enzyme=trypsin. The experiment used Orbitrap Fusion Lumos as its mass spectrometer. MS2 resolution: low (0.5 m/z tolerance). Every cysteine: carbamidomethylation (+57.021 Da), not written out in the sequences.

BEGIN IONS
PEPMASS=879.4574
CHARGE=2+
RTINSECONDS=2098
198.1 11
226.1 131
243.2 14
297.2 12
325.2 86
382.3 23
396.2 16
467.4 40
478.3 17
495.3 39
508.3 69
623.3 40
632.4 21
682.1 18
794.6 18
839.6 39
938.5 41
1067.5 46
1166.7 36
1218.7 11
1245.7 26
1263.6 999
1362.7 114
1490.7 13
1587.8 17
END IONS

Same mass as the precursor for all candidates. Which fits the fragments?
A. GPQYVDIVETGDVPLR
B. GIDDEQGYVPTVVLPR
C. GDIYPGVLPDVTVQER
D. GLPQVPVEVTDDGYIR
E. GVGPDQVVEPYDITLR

Chosen: D (GLPQVPVEVTDDGYIR).

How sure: 99%
Interpreted peaks: b4 at 396.2, a5 at 467.4, b5-17 at 478.3, b5 at 495.3, y4 at 508.3, y5 at 623.3, y11^2 at 632.4, y7 at 839.6, y8 at 938.5, y9 at 1067.5, y10 at 1166.7, y11-18 at 1245.7, y11 at 1263.6, y12 at 1362.7, y13 at 1490.7, y14 at 1587.8